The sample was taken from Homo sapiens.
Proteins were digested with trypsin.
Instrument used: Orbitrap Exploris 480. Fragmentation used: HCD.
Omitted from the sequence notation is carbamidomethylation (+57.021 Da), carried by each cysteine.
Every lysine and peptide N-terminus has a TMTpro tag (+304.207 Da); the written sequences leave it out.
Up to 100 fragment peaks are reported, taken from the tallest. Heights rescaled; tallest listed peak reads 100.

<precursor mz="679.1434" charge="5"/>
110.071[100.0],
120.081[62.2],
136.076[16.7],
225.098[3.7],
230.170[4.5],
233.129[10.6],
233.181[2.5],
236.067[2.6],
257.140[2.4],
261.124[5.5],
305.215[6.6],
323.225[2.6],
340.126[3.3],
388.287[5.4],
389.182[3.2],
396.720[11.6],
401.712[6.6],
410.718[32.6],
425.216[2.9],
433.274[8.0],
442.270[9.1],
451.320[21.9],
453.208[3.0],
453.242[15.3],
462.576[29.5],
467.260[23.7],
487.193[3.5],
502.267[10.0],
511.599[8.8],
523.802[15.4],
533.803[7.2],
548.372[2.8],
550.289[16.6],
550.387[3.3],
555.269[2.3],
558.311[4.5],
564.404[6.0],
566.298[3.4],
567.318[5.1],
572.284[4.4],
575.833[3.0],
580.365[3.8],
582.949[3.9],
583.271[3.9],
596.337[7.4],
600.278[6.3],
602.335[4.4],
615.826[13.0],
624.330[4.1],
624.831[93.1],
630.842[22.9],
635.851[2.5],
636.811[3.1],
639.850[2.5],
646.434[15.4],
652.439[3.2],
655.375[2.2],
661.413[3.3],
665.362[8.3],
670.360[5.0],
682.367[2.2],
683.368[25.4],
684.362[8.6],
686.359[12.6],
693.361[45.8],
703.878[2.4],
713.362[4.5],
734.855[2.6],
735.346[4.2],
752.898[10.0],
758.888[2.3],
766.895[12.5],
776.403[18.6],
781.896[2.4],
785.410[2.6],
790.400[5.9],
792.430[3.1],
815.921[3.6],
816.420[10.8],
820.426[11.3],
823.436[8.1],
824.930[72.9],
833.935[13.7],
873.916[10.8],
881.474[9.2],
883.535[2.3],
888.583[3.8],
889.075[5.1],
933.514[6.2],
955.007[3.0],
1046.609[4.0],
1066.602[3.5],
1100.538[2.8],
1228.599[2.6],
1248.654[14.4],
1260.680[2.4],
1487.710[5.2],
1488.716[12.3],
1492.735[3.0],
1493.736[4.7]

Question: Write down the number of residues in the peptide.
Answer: Its length is 22 residues.

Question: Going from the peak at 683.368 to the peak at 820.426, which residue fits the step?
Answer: The difference is 137.058, which corresponds to histidine (H), residue mass 137.059.

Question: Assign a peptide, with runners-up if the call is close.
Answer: QYSHLLSDHFLPYQGHNS[Phospho]FREK (prob. 0.99)

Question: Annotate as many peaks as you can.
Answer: imm H = 110.071, imm F = 120.081, imm Y = 136.076, SH internal = 225.098, PY-CO internal = 233.129, PY internal = 261.124, cleaved tag = 305.215, SDH internal = 340.126, PYQ internal = 389.182, b4-H2O++ = 401.712, b4++ = 410.718, b1 = 433.274, y4++ = 442.270, y1 = 451.320, LSDH internal = 453.208, b9+++ = 462.576, b5++ = 467.260, SDHF internal = 487.193, LPYQ internal = 502.267, b10+++ = 511.599, b6++ = 523.802, y6-H3PO4++ = 533.803, b7-H2O++ = 558.311, b7++ = 567.318, y2 = 580.365, y11+++ = 582.949, b2 = 596.337, y7-H3PO4++ = 602.335, b8-H2O++ = 615.826, b8++ = 624.831, y8-H3PO4++ = 630.842, a3 = 655.375, b3-H2O = 665.362, b3 = 683.368, b9-H2O++ = 684.362, b9++ = 693.361, y9-H2O++ = 734.855, y9-NH3++ = 735.346, b10++ = 766.895, y10-H3PO4++ = 776.403, a4 = 792.430, b4 = 820.426, b11++ = 823.436, y11-H3PO4++ = 824.930, y11++ = 873.916, y12-H3PO4++ = 881.474, y4 = 883.535, b5 = 933.514, y13-H3PO4++ = 955.007, y6-H3PO4 = 1066.602, b8 = 1248.654, y8-H3PO4 = 1260.680

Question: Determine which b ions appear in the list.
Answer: b1, b2, b3, b4, b5, b6, b7, b8, b9, b10 and b11.

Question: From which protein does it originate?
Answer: tRNA (guanine(10)-N(2))-methyltransferase TRMT11 (TRMT11, Q7Z4G4), residues 424 to 445.

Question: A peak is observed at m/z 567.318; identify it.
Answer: The peak at m/z 567.318 belongs to b7++, i.e. the first 7 residues (QYSHLLS), charge 2+.